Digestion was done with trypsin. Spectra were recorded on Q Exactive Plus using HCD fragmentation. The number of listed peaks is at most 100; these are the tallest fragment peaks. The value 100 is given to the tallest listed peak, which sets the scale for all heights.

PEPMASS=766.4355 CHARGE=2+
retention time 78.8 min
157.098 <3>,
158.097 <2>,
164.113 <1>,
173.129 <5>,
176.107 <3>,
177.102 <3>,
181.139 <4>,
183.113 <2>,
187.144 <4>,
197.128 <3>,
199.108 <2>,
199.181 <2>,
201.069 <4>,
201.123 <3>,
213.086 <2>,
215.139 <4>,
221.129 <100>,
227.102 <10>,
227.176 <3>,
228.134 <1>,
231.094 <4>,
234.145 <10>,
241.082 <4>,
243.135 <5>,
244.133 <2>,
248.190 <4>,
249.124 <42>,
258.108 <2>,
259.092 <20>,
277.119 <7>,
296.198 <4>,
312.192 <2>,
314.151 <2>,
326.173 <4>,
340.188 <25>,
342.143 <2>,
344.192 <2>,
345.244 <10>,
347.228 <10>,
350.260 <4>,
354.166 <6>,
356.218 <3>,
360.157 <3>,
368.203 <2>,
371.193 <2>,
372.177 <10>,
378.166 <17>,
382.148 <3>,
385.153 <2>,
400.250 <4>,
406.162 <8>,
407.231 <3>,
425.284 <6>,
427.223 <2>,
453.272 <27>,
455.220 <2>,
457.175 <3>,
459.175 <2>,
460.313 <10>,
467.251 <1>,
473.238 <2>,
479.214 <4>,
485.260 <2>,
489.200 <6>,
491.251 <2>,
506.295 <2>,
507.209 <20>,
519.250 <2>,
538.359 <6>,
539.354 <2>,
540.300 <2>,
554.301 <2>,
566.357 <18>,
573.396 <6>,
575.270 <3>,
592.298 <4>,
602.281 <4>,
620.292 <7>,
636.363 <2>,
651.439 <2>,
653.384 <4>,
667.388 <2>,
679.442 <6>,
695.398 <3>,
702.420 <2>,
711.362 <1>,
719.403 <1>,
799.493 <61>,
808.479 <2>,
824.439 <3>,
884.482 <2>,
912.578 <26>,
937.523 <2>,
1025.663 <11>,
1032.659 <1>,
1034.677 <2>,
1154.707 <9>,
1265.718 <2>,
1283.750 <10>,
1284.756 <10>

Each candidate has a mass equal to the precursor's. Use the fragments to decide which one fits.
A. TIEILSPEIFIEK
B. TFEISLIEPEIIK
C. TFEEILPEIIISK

Answer: C
Tally of matched b and y ions: 1 for A, 5 for B and 14 for C.

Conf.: firm
Assignments:
ion	m/z
int(IS-CO)	173.13
int(IS-H2O)	183.11
int(PE-CO)	199.11
int(IL-CO)	199.18
int(IS)	201.12
int(EI-CO)	215.14
a2	221.13
int(PE)	227.10
int(IL)	227.18
y2	234.15
int(EE-H2O)	241.08
int(EI)	243.14
b2	249.12
int(EE)	259.09
int(FE)	277.12
int(LPE)	340.19
y3	347.23
int(EEI-H2O)	354.17
int(EIL)	356.22
b3-H2O	360.16
int(EEI)	372.18
b3	378.17
y7++	400.25
int(FEE)	406.16
int(EILP)	453.27
y4	460.31
a4	479.21
int(EEIL)	485.26
b4-H2O	489.20
b4	507.21
int(PEIII)	566.36
y5	573.40
a5	592.30
b5-H2O	602.28
b5	620.29
int(PEIIIS)	653.38
y7	799.49
y8	912.58
y9	1025.66
y10	1154.71
y11	1283.75
y11 M+1	1284.76